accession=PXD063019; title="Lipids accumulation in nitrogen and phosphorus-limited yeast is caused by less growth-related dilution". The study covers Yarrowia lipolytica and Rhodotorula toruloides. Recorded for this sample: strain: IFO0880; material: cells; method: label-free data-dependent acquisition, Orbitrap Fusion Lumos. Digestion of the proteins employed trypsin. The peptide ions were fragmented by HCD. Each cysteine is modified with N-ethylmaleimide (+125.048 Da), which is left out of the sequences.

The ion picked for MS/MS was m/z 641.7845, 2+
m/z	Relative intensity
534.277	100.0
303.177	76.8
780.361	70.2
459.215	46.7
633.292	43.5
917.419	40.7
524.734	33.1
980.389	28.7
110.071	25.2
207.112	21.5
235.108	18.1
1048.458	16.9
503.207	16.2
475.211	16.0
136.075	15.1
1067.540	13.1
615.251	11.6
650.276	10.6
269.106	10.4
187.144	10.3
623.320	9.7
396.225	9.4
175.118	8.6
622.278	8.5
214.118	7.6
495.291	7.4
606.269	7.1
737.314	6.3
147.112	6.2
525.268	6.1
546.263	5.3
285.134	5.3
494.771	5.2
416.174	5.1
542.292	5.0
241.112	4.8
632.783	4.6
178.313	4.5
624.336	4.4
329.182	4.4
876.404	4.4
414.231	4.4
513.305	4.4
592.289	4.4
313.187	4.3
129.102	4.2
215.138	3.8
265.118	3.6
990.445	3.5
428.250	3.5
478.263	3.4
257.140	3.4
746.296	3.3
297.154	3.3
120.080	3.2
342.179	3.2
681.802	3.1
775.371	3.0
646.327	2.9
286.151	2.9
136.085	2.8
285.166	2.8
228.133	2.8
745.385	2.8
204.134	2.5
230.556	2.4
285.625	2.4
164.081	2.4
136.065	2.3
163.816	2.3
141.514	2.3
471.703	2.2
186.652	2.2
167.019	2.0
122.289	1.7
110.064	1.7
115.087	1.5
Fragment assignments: {"y1 +R": 175.12, "y2 +Q": 303.18, "y4 +QD": 546.26, "y5 +S": 633.29, "y6 +F": 780.36, "y7 +H": 917.42, "y7^2": 459.22, "y8 +M": 1048.46, "y8^2": 524.73, "y9^2 +Y": 606.27, "b2 +AY": 235.11, "b4 +MH": 503.21, "b5 +F": 650.28, "b6 +S": 737.31, "b8 +QD": 980.39, "y2-H2O": 285.17, "y2-NH3": 286.15, "a2": 207.11, "a4": 475.21, "a5": 622.28, "precursor-H2O^2": 632.78, "int(MH-CO)": 241.11, "int(HF-CO)": 257.14, "int(MH)": 269.11, "int(HF)": 285.13, "int(MHF)": 416.17, "immonium H": 110.07, "immonium F": 120.08, "immonium Y": 136.08}
Assignment: AYMHFSQDQR (99%)
Elemental formula: C55H79N17O17S
Matched intensity: 65%
Neutral mass: 1281.554 Da